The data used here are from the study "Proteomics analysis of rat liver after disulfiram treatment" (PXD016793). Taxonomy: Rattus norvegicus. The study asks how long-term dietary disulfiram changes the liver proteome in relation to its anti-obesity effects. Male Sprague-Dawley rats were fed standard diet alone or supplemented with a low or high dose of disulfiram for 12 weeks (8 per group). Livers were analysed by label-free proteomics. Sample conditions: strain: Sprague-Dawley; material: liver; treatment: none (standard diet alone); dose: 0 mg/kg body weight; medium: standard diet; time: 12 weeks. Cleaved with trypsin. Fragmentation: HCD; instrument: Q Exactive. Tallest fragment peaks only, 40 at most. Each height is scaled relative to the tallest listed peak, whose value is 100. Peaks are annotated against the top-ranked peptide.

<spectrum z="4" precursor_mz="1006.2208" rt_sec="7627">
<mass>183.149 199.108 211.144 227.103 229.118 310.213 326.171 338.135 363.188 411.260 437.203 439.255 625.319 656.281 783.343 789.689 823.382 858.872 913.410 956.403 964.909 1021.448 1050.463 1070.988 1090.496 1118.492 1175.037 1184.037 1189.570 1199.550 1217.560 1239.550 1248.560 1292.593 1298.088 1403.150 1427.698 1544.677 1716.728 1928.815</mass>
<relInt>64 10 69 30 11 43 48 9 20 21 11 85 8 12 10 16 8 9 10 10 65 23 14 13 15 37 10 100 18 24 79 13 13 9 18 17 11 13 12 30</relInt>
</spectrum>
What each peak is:
y3 363.188
y5 625.319
y7 913.410
y8 1050.463
y10 1292.593
y12 1544.677
y14 1716.728
y14^2 858.872
y16 1928.815
y16^2 964.909
y17^2 1021.448
y18^2 1070.988
y20^2 1184.037
y20^3 789.689
y21^2 1248.560
y22^2 1298.088
y24^2 1403.150
b10 1118.492
b11 1217.560
b13 1427.698
b29^3 1090.496
y16-NH3^2 956.403
y20-H2O^2 1175.037
y21-H2O^2 1239.550
b11-H2O 1199.550
a11 1189.570
internal-PI-CO 183.149
internal-EP-CO 199.108
internal-PI 211.144
internal-EP 227.103
internal-VE 229.118
internal-LVP 310.213
internal-VEP 326.171
internal-PIVE 439.255
Sequence: YASIC[Carbamidomethyl]QQN[Ammonia-loss]GLVPIVEPEVLPDGDHDLEHC[Carbamidomethyl]QYVSEK [20%] / YASIC[Carbamidomethyl]Q[Ammonia-loss]QNGLVPIVEPEVLPDGDHDLEHC[Carbamidomethyl]QYVSEK [10%] / YASIC[Carbamidomethyl]QQ[Ammonia-loss]NGLVPIVEPEVLPDGDHDLEHC[Carbamidomethyl]QYVSEK [10%]
Too few site-determining ions to place the modification firmly.
Precursor neutral mass: 4020.854 Da